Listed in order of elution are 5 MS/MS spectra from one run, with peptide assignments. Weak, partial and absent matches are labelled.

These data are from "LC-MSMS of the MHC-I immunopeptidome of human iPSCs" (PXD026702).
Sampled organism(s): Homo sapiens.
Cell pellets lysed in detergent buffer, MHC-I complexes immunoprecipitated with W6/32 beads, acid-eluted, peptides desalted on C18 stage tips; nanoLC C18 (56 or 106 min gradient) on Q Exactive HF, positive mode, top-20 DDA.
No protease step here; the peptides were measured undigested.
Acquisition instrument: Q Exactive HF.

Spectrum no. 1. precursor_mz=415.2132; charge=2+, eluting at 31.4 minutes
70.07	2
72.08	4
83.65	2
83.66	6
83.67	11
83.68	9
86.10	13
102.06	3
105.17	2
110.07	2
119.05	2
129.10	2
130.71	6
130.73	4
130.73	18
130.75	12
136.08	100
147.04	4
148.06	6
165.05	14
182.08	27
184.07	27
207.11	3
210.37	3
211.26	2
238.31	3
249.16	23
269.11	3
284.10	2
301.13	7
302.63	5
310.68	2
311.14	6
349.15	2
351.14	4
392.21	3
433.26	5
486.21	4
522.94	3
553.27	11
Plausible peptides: no reliable match

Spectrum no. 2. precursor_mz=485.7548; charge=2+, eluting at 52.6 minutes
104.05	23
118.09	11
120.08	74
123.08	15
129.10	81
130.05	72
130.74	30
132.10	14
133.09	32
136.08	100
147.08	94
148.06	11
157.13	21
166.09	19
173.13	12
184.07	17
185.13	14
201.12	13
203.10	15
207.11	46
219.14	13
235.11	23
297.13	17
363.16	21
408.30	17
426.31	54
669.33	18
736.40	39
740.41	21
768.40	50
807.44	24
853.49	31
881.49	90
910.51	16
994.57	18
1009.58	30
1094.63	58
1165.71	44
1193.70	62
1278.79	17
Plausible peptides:
1) YANGKLTGF	65%
2) YANAKIYQ	10%
Fragment ions under the best match: {"136.08": "imm(Y)", "120.08": "imm(F)", "207.11": "a2", "736.40": "y7", "807.44": "y8", "235.11": "b2", "166.09": "y1"}

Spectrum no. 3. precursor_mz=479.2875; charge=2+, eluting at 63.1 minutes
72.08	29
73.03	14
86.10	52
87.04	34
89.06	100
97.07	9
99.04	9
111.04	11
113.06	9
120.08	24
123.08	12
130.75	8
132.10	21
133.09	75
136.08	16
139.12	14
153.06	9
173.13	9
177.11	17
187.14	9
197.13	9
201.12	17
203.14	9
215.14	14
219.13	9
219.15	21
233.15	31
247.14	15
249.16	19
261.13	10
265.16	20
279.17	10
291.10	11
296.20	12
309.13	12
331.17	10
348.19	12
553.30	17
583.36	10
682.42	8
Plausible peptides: none found

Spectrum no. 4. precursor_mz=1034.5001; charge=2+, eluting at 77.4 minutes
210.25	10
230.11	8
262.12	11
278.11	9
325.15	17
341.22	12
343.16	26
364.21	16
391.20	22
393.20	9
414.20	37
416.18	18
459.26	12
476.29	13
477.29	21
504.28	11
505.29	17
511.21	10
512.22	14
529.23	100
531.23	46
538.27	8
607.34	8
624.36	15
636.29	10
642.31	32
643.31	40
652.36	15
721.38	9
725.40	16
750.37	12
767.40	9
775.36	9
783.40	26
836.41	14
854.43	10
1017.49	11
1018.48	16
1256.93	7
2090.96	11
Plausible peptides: unidentified

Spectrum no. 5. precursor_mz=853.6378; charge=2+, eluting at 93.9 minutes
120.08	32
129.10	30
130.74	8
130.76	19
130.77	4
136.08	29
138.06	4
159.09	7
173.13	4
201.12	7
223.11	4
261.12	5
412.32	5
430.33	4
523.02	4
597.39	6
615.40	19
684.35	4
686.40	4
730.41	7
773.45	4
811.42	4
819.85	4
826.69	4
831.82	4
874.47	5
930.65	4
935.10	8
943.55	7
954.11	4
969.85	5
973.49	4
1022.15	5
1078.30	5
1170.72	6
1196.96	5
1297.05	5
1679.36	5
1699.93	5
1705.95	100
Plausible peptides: unassigned